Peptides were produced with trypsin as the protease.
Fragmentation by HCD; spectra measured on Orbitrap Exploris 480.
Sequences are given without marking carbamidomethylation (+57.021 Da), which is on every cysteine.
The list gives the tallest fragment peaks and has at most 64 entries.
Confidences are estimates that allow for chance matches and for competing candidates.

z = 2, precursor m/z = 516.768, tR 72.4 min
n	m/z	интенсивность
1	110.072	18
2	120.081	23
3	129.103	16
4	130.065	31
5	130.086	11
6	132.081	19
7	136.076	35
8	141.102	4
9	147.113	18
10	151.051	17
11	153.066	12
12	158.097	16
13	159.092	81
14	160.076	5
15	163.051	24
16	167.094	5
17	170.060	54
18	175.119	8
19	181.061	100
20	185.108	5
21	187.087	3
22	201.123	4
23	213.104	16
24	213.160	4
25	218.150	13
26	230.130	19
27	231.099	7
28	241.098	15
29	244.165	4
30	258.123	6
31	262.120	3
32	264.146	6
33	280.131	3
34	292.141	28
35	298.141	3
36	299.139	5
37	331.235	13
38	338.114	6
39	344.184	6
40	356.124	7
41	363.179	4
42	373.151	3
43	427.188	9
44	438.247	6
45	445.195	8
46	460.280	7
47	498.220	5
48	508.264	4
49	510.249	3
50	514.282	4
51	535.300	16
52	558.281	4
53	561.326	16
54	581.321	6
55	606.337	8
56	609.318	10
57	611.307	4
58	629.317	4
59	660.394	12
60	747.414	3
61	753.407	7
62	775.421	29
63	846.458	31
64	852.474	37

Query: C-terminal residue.
The residue is lysine (K).

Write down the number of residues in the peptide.
9 residues long.

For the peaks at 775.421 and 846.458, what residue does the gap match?
The observed gap, 71.037, agrees with the residue mass of alanine (A), 71.037.

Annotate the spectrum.
129.10 -> y(1)-H2O+; 130.09 -> y(1)-NH3+; 147.11 -> y(1)+; 159.09 -> immonium W; 201.12 -> y(2)-NH3+; 218.15 -> y(2)+; 230.13 -> a(2)+; 258.12 -> b(2)+; 331.24 -> y(3)+; 344.18 -> int TEL; 373.15 -> b(3)+; 445.20 -> int DVTE; 460.28 -> y(4)+; 508.26 -> p-NH3++; 561.33 -> y(5)+; 660.39 -> y(6)+; 775.42 -> y(7)+; 846.46 -> y(8)+

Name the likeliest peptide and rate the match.
WADVTELAK (good)

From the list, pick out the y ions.
y1, y2, y3, y4, y5, y6, y7 and y8.

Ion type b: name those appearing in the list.
b2 and b3.

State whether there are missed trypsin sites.
None.